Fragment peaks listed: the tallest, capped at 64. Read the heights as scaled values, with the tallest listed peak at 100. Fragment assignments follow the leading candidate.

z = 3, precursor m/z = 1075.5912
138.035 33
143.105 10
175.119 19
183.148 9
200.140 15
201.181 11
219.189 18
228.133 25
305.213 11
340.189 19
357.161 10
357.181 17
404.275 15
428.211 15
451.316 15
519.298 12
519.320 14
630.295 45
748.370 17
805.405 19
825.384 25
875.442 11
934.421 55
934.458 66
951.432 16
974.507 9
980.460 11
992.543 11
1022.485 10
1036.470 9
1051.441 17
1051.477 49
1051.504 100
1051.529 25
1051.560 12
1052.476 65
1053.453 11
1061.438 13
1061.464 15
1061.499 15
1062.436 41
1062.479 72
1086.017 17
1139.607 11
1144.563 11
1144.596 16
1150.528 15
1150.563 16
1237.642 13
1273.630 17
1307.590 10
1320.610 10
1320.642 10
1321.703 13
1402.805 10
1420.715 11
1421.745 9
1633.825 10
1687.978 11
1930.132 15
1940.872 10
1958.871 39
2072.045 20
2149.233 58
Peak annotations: cleaved tag (305.213); y1 (451.316); b7-H2O (875.442); b8-H2O (974.507); b8 (992.543); b9 (1139.607); b11-H2O (1321.703); y12 (1687.978)
Leading candidate: [+304.2054]-AANSASSVFVTPTPGMPVSQIWIQK[+304.2054] (prob. 60%); alternatively [+304.2054]-VVVMLSRK[+304.2054]PGHMEEPTRPGVPGSR (prob. 10%); alternatively something unlisted (prob. 30%)
Observed mass: 3223.752 Da

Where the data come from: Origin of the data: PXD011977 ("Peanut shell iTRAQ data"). The material is from Arachis hypogaea. The digesting enzyme was trypsin. Analysis was carried out on TripleTOF 5600.